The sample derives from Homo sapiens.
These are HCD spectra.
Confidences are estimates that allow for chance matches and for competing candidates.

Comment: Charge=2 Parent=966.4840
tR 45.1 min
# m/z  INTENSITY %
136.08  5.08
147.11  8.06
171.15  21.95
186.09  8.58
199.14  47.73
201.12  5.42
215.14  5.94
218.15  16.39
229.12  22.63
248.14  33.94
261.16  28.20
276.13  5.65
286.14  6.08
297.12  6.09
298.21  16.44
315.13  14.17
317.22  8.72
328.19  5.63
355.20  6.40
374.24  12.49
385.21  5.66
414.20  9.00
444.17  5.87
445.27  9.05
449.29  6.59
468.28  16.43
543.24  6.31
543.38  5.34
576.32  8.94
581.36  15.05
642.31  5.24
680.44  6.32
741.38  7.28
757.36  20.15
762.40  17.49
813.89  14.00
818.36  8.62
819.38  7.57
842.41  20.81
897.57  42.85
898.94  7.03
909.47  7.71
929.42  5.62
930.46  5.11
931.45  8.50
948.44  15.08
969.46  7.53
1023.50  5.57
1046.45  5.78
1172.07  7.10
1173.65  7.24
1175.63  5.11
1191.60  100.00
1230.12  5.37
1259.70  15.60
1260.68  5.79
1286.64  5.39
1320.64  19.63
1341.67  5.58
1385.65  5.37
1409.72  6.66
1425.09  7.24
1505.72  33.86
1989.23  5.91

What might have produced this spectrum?
VVVEGQEPANFWMALGGK, 0.99

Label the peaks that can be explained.
y11 = 1191.60 | b2 = 199.14 | y14 = 1505.72 | y3 = 261.16 | internal VE = 229.12 | a2 = 171.15 | y12 = 1320.64 | y7 = 762.40 | b3 = 298.21 | internal EGQ = 315.13 | y4 = 374.24 | y5 = 445.27 | internal VEGQ = 414.20 | y6 = 576.32 | internal GQ = 186.09 | y1 = 147.11 | b9 = 909.47 | b7 = 741.38 | internal EGQ-H2O = 297.12 | internal VEG = 286.14 | internal EGQE = 444.17 | internal VVEG = 385.21 | internal VVE = 328.19 | b10 = 1023.50 | internal VE-CO = 201.12

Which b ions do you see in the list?
b2, b3, b7, b9 and b10.

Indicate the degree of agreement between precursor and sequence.
The theoretical value, m/z 966.4878, yields a relative error of -4.0 ppm.

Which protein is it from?
Villin-1 (VIL1, P09327), residues 584 to 601.

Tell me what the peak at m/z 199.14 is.
What appears at m/z 199.14 is b2, namely the first 2 residues (VV), charge 1+.